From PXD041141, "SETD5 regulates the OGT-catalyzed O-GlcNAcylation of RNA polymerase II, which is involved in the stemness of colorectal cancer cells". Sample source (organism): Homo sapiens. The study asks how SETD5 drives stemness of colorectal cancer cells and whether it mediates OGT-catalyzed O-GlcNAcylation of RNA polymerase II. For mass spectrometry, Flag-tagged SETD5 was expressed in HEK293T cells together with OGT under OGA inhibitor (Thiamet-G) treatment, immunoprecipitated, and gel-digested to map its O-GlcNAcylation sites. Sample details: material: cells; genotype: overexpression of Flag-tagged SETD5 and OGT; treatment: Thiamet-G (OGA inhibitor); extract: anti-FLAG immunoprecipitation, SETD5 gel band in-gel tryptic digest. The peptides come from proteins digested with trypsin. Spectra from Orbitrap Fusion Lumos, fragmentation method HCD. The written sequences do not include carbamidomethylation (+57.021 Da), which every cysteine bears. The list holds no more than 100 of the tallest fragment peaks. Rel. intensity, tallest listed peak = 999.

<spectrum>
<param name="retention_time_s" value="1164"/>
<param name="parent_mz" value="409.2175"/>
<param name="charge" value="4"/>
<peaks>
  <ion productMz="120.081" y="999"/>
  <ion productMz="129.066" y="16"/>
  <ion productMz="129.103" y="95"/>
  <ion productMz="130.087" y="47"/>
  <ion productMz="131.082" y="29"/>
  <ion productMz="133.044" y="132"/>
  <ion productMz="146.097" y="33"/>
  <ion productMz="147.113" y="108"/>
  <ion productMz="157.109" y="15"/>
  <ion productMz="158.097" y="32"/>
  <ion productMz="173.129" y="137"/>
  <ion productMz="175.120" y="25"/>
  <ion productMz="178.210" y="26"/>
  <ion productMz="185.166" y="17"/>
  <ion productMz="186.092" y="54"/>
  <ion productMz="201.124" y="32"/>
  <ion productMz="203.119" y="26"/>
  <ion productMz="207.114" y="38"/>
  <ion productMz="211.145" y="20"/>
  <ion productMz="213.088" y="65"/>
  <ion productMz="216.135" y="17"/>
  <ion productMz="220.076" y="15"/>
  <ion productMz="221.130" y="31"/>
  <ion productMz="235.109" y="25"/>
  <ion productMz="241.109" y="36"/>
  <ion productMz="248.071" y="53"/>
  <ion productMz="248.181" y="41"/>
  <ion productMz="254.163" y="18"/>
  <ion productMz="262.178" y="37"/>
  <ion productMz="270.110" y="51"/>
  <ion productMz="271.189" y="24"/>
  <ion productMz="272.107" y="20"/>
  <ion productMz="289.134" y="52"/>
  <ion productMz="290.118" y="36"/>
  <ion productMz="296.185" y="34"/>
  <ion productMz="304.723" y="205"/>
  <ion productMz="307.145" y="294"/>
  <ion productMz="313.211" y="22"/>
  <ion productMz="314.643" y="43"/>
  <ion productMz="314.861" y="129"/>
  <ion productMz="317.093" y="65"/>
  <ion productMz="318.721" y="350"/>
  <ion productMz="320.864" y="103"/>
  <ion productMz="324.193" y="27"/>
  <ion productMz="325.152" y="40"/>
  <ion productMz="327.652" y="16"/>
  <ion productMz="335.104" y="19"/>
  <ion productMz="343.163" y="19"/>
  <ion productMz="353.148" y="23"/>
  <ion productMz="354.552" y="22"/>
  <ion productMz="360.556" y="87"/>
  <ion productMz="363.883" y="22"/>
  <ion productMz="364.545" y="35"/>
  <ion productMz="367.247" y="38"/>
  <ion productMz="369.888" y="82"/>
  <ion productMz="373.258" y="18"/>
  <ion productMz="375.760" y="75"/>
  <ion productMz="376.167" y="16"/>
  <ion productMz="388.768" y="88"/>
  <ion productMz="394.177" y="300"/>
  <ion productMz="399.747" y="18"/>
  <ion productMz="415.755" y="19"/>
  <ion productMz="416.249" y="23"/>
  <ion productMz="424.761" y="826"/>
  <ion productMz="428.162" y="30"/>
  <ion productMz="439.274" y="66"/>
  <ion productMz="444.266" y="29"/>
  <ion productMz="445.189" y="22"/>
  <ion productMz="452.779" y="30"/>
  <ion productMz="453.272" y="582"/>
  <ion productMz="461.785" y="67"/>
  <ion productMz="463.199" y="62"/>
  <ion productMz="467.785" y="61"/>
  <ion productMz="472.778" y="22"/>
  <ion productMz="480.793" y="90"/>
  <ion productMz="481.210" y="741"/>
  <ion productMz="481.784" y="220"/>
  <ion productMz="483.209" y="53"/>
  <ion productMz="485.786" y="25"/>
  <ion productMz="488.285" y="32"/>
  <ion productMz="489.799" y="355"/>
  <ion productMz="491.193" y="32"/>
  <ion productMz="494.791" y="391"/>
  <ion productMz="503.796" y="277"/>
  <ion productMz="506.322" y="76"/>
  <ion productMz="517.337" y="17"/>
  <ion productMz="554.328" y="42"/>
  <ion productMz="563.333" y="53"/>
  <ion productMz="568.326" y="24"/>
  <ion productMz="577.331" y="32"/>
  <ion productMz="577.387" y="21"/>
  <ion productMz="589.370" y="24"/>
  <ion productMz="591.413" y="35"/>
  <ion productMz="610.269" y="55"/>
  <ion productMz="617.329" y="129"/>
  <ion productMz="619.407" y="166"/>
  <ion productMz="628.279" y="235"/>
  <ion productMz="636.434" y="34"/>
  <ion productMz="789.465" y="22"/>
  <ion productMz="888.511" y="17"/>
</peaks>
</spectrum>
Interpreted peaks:
147.113 → y1 +K
307.145 → y2 +C
394.177 → y3 +S
481.210 → y4 +S
241.109 → y4^2
628.279 → y5 +F
314.643 → y5^2
313.211 → b2 +RR
157.109 → b2^2
262.178 → b4^2 +PL
175.120 → b4^3
636.434 → b5 +L
318.721 → b5^2
367.247 → b6^2 +P
424.761 → b7^2 +D
453.272 → b8^2 +G
503.796 → b9^2 +T
577.331 → b10^2 +F
129.103 → y1-18
130.087 → y1-17
289.134 → y2-18
290.118 → y2-17
376.167 → y3-18
463.199 → y4-18
610.269 → y5-18
296.185 → b2-17
506.322 → b4-17
619.407 → b5-17
415.755 → b7-18^2
416.249 → b7-17^2
888.511 → b8-17
444.266 → b8-18^2
494.791 → b9-18^2
568.326 → b10-18^2
207.114 → FS-28 internal
211.145 → PL internal
213.088 → PD internal
220.076 → SC-28 internal
235.109 → FS internal
248.071 → SC internal
254.163 → RP internal
270.110 → PDG internal
317.093 → SSC-18 internal
335.104 → SSC internal
120.081 → imm. F
133.044 → imm. C(cam)
Top hit: RRPLLPDGTFSSCK
Confidence in the match: 99%
Modified residues: only the fixed ones
Calculated mass: 1632.8406 Da
Mass error: +0.2 ppm
Share of listed intensity explained: 69%
Bond coverage: 11 of 13
Observed mass: 1632.841 Da
Residues the ladder does not order: P3-L4